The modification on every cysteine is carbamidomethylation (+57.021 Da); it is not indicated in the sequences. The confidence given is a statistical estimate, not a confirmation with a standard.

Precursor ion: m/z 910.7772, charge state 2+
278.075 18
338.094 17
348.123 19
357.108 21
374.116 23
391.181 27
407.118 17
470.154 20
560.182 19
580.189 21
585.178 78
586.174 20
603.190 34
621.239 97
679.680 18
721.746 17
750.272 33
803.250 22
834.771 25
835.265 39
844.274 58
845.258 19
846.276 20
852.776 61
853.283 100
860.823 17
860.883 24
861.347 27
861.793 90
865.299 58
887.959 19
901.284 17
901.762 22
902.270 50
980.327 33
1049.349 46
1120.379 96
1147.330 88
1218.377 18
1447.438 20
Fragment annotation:
  391.181 y3
  621.239 y5
  750.272 y6
  865.299 y7
  980.327 y8
  1147.330 y9
  1218.377 y10
  1447.438 y12
  374.116 b3
  603.190 b5
  1049.349 y9-H3PO4
  1120.379 y10-H3PO4
  470.154 b4-H2O
  585.178 b5-H2O
  586.174 b5-NH3
  861.793 p-H3PO4^2
  901.762 p-H2O^2
  902.270 p-NH3^2
Putative IDs:
1. EDENDAS(+79.97)DDEDDDEK | 0.99
Mods: phosphorylation on S7; Calculated mass: 1819.5429 Da; Mass error: -1.7 ppm; Matched intensity: 58%; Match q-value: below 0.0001; Protein: PAX3- and PAX7-binding protein 1 (PAXBP1, Q9Y5B6); Taxon: Homo sapiens

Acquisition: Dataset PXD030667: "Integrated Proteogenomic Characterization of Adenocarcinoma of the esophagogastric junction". Sample from Homo sapiens. Digestion was done with trypsin. Measured on autoflex.